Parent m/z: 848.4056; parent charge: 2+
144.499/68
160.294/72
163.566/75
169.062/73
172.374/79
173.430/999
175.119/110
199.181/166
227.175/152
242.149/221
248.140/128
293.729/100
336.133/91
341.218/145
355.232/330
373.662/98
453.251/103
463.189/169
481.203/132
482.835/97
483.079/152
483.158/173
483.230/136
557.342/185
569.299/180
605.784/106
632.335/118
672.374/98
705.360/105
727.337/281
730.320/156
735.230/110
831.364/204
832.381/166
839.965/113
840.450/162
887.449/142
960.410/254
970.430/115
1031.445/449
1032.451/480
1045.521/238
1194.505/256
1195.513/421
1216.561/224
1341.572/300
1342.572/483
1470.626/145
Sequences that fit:
  LLQFYAETC(cm)PAPER, probability 99%
Error: -0.4 ppm
Explained intensity: 38%
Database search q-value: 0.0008
Ion assignments: 1342.572 = y11 isotope, 1032.451 = y9 isotope, 1031.445 = y9, 355.232 = b3, 1341.572 = y11, 1194.505 = y10, 960.410 = y8, 831.364 = y7, 569.299 = y5, 199.181 = a2, 730.320 = y6, 227.175 = b2, 175.119 = y1

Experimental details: The biological material was derived from Mus musculus. enzyme=trypsin. The peptides were measured on Orbitrap Fusion.